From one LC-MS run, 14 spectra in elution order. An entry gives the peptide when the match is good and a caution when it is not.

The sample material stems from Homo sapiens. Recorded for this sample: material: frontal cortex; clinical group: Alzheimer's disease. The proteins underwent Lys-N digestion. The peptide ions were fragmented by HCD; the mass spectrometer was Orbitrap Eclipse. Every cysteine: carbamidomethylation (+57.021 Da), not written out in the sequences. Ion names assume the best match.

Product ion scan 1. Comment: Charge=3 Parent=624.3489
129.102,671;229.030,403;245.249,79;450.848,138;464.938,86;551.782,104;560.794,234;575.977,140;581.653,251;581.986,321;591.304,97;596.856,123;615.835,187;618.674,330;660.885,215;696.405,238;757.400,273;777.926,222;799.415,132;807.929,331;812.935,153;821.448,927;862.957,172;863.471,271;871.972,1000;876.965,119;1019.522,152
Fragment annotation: 129.102 = y1-18; 581.653 = y14^3; 581.986 = y14^3 13C; 596.856 = y9^2; 618.674 = parent-17^3; 660.885 = y10^2; 696.405 = y11^2; 777.926 = y12^2; 812.935 = y13-17^2; 821.448 = y13^2; 862.957 = b14^2; 863.471 = y14-17^2; 871.972 = y14^2
Rank 1: KTSYAQHQQVRQIRK (high, 99%)
Modified residues: none
Calculated monoisotopic mass: 1870.0286 Da
Bonds covered: 7 of 14
From protein: Small ribosomal subunit protein eS1 (RPS3A, P61247)
Residues: 152-166

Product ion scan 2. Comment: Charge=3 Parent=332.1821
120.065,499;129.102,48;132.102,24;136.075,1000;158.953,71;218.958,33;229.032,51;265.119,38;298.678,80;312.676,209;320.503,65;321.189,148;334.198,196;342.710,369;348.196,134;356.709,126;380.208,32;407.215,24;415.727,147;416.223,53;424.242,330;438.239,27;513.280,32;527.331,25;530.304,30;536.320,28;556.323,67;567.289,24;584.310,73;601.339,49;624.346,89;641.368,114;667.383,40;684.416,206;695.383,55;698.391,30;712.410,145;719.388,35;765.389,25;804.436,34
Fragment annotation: 120.065 = y1; 136.075 = Y immonium; 265.119 = y2-18; 312.676 = b5-17^2; 321.189 = b5^2; 348.196 = b6-17^2; 356.709 = b6^2; 438.239 = b7^2; 513.280 = internal-ERLN; 527.331 = b4; 624.346 = b5-17; 641.368 = b5; 684.416 = a6; 695.383 = b6-17; 712.410 = b6; 719.388 = y6-18
Rank 1: KERLNAYT (high, 98%)
Modified residues: none
Calculated monoisotopic mass: 993.5243 Da
Bonds covered: 4 of 7
From protein: Neuronal membrane glycoprotein M6-a (GPM6A, P51674)
Residues: 271-278

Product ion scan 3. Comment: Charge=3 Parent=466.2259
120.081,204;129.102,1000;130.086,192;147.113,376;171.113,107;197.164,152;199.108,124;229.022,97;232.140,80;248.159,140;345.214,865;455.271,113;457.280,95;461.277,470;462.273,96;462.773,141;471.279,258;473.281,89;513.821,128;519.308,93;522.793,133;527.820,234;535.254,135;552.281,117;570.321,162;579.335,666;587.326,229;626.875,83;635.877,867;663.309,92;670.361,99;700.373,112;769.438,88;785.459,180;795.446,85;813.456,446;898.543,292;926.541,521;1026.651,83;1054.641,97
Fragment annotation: 120.081 = F immonium; 232.140 = y2; 455.271 = y4-18; 473.281 = y4; 535.254 = b5; 587.326 = y5; 663.309 = b6; 670.361 = y6-64
Rank 1: KDSGFQM[+15.9949]NQLRG (fairly high, 90%)
Modified residues: oxidation on M7
Calculated monoisotopic mass: 1395.6565 Da
Bonds covered: 5 of 11
From protein: Serotransferrin (TF, P02787)
Residues: 122-133

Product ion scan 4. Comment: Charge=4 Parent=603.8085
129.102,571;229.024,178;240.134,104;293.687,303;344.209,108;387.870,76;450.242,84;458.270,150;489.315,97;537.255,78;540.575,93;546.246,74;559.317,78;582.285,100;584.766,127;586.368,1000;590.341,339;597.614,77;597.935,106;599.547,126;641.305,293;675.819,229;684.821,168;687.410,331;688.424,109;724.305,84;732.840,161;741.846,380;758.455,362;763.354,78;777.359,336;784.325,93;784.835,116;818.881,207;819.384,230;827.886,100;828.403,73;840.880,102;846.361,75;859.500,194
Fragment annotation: 129.102 = y1-18; 240.134 = b2-18; 293.687 = y5^2; 344.209 = y6^2; 489.315 = y4; 584.766 = b11^2; 586.368 = y5; 599.547 = parent-17^4; 641.305 = b12^2; 675.819 = b13-18^2; 684.821 = b13^2; 687.410 = y6; 732.840 = b14-18^2; 741.846 = b14^2; 758.455 = y7; 777.359 = b15^2; 818.881 = b16-18^2; 819.384 = b16-17^2; 827.886 = b16^2; 859.500 = y8
Rank 1: KEAGLSQSHDDLSNATATPSVRK (fairly high, 90%)
Modified residues: none
Calculated monoisotopic mass: 2411.2041 Da
Bonds covered: 9 of 22
From protein: Phospholipid transfer protein C2CD2L (C2CD2L, O14523)
Residues: 655-677

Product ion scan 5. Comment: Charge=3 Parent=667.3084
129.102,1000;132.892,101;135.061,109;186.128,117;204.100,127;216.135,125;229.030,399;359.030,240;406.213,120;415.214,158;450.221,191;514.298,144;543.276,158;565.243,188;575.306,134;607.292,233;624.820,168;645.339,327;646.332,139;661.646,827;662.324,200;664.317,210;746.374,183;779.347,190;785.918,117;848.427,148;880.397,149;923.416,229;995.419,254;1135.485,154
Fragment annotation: 216.135 = internal-SK; 415.214 = b8-18^2; 450.221 = y4; 514.298 = b5; 565.243 = y5; 645.339 = b6; 661.646 = parent-17^3; 664.317 = y6; 746.374 = b7; 779.347 = y7; 880.397 = y8; 995.419 = y9; 1135.485 = y11-18
Rank 1: KGLSQMTTSADTDVDTSKD (high, 99%)
Modified residues: none
Calculated monoisotopic mass: 1998.9052 Da
Bonds covered: 9 of 18
From protein: Beta-adducin (ADD2, P35612)
Residues: 664-682

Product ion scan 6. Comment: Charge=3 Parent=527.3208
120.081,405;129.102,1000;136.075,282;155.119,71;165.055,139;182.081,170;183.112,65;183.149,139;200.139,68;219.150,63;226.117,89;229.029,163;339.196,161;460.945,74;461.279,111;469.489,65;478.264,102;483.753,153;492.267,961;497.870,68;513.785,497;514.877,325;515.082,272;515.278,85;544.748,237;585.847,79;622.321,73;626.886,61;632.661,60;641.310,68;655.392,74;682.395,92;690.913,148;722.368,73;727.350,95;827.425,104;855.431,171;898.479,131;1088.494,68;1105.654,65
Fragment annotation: 183.112 = b2-17; 200.139 = b2; 339.196 = b7-18^2; 460.945 = y12^3; 461.279 = y12^3 13C; 585.847 = y10^2; 682.395 = y12-17^2; 690.913 = y12^2
Rank 1: KAPLSTPRLLINKE (low, 60%)

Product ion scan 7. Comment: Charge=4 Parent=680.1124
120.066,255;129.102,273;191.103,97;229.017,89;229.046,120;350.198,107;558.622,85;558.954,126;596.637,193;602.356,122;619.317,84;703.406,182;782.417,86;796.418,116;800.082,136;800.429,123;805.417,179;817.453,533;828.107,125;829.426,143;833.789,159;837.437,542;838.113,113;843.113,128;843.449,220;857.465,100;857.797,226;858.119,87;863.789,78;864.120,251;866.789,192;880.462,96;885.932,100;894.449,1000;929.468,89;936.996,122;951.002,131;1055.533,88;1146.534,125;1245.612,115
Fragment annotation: 120.066 = y1; 191.103 = y2; 558.622 = b15^3; 558.954 = b15^3 13C; 596.637 = b16^3; 602.356 = y6; 703.406 = y7; 796.418 = b7-18; 800.429 = y8-17; 805.417 = b22^3; 817.453 = y8; 837.437 = b15^2; 843.113 = b23^3; 843.449 = y16-18^2; 863.789 = y24^3; 866.789 = b24^3; 885.932 = b16-17^2; 894.449 = b16^2; 951.002 = b17^2
Rank 1: KCQRAGITVRMVTGDNINTARAIAT (fairly high, 90%)
Modified residues: only the fixed ones
Calculated monoisotopic mass: 2716.4225 Da
Bonds covered: 9 of 24
From protein: Plasma membrane calcium-transporting ATPase 1 (ATP2B1, P20020)
Residues: 696-720

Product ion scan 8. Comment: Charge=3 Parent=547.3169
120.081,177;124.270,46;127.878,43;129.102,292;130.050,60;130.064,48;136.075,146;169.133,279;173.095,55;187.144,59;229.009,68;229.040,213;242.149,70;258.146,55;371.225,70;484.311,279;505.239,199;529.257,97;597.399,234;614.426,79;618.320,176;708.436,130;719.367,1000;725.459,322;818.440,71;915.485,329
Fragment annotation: 130.050 = y1-18; 242.149 = internal-LQ; 258.146 = b2; 371.225 = b3; 484.311 = b4; 505.239 = y4; 597.399 = b5; 618.320 = y5; 708.436 = b6-17; 719.367 = y6; 725.459 = b6; 818.440 = y7; 915.485 = y8
Rank 1: KELLLQPVTISRNE (high, 99%)
Modified residues: none
Calculated monoisotopic mass: 1638.9305 Da
Bonds covered: 9 of 13
From protein: Actin-related protein 2/3 complex subunit 4 (ARPC4, P59998)
Residues: 44-57

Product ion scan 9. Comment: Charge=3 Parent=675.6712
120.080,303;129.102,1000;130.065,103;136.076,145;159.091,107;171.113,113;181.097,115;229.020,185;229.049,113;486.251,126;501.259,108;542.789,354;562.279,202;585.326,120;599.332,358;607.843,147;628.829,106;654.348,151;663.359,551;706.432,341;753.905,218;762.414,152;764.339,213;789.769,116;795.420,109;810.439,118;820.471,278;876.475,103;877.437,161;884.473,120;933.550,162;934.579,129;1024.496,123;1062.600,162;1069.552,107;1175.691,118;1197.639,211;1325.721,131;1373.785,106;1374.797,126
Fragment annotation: 120.080 = F immonium; 501.259 = b10^2; 562.279 = y4; 654.348 = y11^2; 764.339 = y6; 877.437 = y7; 1024.496 = y8
Rank 1: KGDGM[+15.9949]RGLAVFISDIRNC (fairly high, 90%)
Modified residues: oxidation on M5
Calculated monoisotopic mass: 2023.9932 Da
Bonds covered: 5 of 17

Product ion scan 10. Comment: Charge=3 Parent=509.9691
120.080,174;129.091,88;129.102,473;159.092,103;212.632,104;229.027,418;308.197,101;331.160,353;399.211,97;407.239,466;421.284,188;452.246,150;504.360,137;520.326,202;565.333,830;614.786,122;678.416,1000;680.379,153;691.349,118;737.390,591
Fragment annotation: 308.197 = internal-PPL; 331.160 = y3; 407.239 = internal-GVLH; 452.246 = b4; 565.333 = b5; 678.416 = b6; 737.390 = y7
Rank 1: KEPPLLLGVLHPNT (fairly high, 90%)
Modified residues: none
Calculated monoisotopic mass: 1526.8821 Da
Bonds covered: 5 of 13
From protein: Adipocyte plasma membrane-associated protein (APMAP, Q9HDC9)
Residues: 73-86

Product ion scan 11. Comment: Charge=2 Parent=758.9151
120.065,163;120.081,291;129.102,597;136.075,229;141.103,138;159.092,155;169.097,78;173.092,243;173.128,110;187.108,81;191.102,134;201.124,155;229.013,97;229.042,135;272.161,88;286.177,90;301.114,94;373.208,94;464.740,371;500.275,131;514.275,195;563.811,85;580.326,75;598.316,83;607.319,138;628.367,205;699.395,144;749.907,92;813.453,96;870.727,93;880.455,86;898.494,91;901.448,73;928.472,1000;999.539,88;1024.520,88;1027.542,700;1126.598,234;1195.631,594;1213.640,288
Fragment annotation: 120.065 = y1; 169.097 = b2-17; 173.092 = y2-18; 173.128 = internal-SL-28; 187.108 = internal-VS; 191.102 = y2; 201.124 = internal-SL; 272.161 = internal-SLA; 286.177 = y3-18; 301.114 = internal-AND; 373.208 = y4-18; 464.740 = b9^2; 514.275 = b10^2; 563.811 = b11^2; 598.316 = b12-18^2; 607.319 = b12^2; 628.367 = b6; 699.395 = b7; 749.907 = parent-18^2; 813.453 = b8; 928.472 = b9; 999.539 = a10; 1027.542 = b10; 1126.598 = b11; 1195.631 = b12-18; 1213.640 = b12
Rank 1: KGVETIANDVVSLAT (high, 99%)
Modified residues: none
Calculated monoisotopic mass: 1515.8144 Da
Bonds covered: 9 of 14
From protein: Dihydrolipoyllysine-residue acetyltransferase component of pyruvate dehydrogenase complex, mitochondrial (DLAT, P10515)
Residues: 532-546

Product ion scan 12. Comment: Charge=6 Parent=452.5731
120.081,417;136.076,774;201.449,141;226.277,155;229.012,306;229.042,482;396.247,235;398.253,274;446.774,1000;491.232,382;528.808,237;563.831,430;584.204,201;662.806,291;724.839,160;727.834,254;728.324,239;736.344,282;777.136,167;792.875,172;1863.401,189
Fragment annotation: 120.081 = F immonium; 136.076 = Y immonium; 398.253 = y6^2; 446.774 = y7^2; 491.232 = b12^3; 563.831 = y9^2; 662.806 = b11^2; 727.834 = b12-17^2; 736.344 = b12^2; 792.875 = b13^2
Rank 1: KSHHGEHERPEFIAYPHLRIRT (low, 60%)

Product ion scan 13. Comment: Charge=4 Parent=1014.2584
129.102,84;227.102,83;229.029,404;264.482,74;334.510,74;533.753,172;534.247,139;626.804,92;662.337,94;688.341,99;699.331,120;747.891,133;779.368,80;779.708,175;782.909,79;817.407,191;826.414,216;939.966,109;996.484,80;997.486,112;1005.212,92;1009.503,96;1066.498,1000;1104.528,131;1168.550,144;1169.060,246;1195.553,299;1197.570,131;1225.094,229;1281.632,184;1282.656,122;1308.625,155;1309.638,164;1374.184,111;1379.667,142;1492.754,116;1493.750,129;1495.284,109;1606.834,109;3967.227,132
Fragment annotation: 227.102 = internal-PE; 533.753 = y9^2; 662.337 = b11^2; 779.368 = b21^3; 779.708 = b21^3 13C; 782.909 = b14^2; 817.407 = b15-18^2; 826.414 = b15^2; 996.484 = b18^2; 1066.498 = y9; 1104.528 = b20^2; 1168.550 = b21^2; 1169.060 = b21^2 13C; 1195.553 = y10; 1225.094 = b22^2; 1281.632 = b23^2; 1308.625 = y11; 1309.638 = y11 13C; 1379.667 = y12; 1492.754 = y13; 1493.750 = b13
Rank 1: KQFMRQAAYQAGLASPENSEQLIIALEPEAASIYCR (fairly high, 90%)
Modified residues: only the fixed ones
Calculated monoisotopic mass: 4053.0088 Da
Bonds covered: 13 of 35
From protein: Heat shock 70 kDa protein 12A (HSPA12A, O43301)
Residues: 212-247

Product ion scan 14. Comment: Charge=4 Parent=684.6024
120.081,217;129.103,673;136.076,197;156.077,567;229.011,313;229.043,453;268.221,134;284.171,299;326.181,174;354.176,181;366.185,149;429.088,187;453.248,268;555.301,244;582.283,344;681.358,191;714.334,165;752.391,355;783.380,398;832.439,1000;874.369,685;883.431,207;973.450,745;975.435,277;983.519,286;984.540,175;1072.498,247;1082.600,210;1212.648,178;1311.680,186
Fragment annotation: 156.077 = y1; 284.171 = y2; 354.176 = internal-PGAGA; 555.301 = y17^3; 714.334 = b7; 832.439 = y17^2; 874.369 = b8; 973.450 = b9; 983.519 = y9; 1072.498 = b10; 1082.600 = y10
Rank 1: KNAIDDGCVVPGAGAVEVAMAEALIKH (fairly high, 90%)
Modified residues: only the fixed ones
Calculated monoisotopic mass: 2734.3782 Da
Bonds covered: 8 of 26
From protein: T-complex protein 1 subunit zeta (CCT6A, P40227)
Residues: 399-425